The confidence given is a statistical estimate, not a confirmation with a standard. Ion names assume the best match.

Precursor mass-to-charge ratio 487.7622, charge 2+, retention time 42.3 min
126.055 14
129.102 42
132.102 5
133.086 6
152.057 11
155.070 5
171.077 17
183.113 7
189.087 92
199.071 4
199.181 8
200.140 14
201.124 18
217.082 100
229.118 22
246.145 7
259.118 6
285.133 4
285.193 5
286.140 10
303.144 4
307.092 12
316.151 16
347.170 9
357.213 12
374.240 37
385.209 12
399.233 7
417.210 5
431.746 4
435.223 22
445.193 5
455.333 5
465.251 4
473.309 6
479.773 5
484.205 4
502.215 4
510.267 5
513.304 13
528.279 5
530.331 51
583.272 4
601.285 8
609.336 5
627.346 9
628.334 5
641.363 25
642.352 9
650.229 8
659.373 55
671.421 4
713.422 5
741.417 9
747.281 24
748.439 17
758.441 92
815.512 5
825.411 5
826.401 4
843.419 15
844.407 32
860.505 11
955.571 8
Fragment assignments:
132.102	y1
246.145	y2
374.240	y3
473.309	y4
530.331	y5
659.373	y6
758.441	y7
217.082	b2
316.151	b3
445.193	b4
502.215	b5
601.285	b6
843.419	b8
229.118	y2-NH3
357.213	y3-NH3
513.304	y5-NH3
641.363	y6-H2O
642.352	y6-NH3
741.417	y7-NH3
199.071	b2-H2O
484.205	b5-H2O
583.272	b6-H2O
825.411	b8-H2O
826.401	b8-NH3
189.087	a2
285.193	int(GVK)
286.140	int(VEG)
385.209	int(VEGV)
399.233	int(GVKN)
Putative peptide: SEVEGVKNI
Confidence: firm
Elemental formula: C41H71N11O16; Theoretical neutral mass: 973.5080 Da; Precursor mass error: +1.9 ppm; Taxon: Homo sapiens

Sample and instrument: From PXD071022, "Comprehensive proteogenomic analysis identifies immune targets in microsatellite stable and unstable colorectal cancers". Sample organism: Homo sapiens. Experimental condition: material: primary tumor tissue (colon); clinical group: colorectal signet ring cell carcinoma; extract: HLA class I peptides (W6/32 immunoprecipitation). Measurement was carried out with no protease digestion. Instrument used: Orbitrap Ascend.